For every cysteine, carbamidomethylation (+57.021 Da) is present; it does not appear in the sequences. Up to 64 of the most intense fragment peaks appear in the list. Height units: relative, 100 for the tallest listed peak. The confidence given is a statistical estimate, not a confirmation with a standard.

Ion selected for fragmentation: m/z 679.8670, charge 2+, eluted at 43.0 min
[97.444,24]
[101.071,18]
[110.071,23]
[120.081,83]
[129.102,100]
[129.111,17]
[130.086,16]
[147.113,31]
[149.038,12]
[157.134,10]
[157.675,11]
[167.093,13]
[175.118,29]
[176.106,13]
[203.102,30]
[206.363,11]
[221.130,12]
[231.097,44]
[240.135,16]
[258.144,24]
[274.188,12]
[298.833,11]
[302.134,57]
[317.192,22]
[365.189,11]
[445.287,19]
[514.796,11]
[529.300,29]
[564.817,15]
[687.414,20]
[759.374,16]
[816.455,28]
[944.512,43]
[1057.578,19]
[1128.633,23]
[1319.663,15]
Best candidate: TEALQEELKAAR [almost certain]
Calculated monoisotopic mass: 1357.7201 Da
Observed mass: 1357.719 Da
Assigned peaks:
175.118,y1 +R
317.192,y3 +AA
445.287,y4 +K
687.414,y6 +EL
816.455,y7 +E
944.512,y8 +Q
529.300,y9^2 +L
1128.633,y10 +A
564.817,y10^2
231.097,b2 +TE
302.134,b3 +A
203.102,a2
101.071,immonium Q

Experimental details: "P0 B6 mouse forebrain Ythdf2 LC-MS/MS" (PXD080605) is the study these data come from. The sample was sourced from Mus musculus. The sample: strain: C57BL/6; material: forebrain; time: postnatal day 0; genotype: wild type; treatment: Ythdf2 antibody pull-down; extract: co-immunoprecipitation, in-gel digest. Protein cleavage by trypsin. Acquisition details: instrument Q Exactive Plus, fragmentation HCD.